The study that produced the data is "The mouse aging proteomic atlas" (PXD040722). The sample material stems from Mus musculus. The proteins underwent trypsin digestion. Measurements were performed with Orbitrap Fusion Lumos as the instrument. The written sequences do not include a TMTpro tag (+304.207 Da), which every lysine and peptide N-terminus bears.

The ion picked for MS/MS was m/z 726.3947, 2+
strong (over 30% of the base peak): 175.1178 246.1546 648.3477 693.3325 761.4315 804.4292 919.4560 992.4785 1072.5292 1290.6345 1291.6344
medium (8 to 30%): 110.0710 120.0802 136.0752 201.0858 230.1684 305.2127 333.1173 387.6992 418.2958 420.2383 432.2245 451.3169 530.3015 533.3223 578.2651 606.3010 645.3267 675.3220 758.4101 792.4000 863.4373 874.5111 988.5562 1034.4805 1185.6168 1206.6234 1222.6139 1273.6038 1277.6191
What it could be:
- LDDLINW[Dioxidation]AR 0.90
Modifications: dioxidation on W7
Formula: C58[13C]7H103N15[15N]2O20
Calculated monoisotopic mass: 1450.7741 Da
Explained intensity: 45%
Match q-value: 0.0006
Protein's organism: Mus musculus
Peak annotations:
y1 175.1178
y2 246.1546
cleaved tag 305.2127
NW[Dioxidation] internal 333.1173
b1 418.2958
b2 533.3223
y4 578.2651
b3 648.3477
b4 761.4315
y6 804.4292
b5 874.5111
y7 919.4560
b6 988.5562
y8 1034.4805
b7 1206.6234